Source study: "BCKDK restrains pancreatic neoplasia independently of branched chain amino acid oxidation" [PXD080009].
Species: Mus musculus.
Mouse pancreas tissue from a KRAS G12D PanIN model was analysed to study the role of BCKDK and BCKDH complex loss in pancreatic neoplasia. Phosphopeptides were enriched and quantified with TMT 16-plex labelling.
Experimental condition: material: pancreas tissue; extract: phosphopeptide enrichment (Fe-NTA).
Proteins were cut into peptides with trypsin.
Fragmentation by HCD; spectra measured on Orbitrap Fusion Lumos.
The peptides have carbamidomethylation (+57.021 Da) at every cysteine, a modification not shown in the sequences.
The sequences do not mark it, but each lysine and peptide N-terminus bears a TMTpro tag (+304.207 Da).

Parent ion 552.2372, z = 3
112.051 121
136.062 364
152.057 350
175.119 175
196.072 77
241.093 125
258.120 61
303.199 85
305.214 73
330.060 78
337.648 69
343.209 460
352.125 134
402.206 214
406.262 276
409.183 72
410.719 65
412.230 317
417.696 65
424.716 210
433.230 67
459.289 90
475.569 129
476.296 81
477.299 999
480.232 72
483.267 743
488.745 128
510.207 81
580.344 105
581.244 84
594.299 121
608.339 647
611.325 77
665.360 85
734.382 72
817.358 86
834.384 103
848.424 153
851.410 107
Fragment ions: b2 (477.299); y5-H3PO4 (483.267); b3 (608.339); y3 (343.209); y4-H3PO4 (412.230); b1 (406.262); y1 (175.119); b6-H3PO4 (848.424); a3 (580.344); b2-H2O (459.289); b4 (665.360); y5 (581.244); y4 (510.207); y6-H3PO4 (611.325); tag ion (305.214); b5-H3PO4 (734.382)
Candidate sequences:
#1 TAMGS[+79.9663]NQAS[+79.9663]PAR | 0.99
Modifications: phosphorylation on S5 and phosphorylation on S9; Share of listed intensity explained: 60%; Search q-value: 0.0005; Protein: Protein Niban 1 (Niban1, Q3UW53); Residues: 587-598; Protein's organism: Mus musculus; Measured neutral mass: 1653.690 Da; Stretches of unproven order: S5-Q7, P10-A11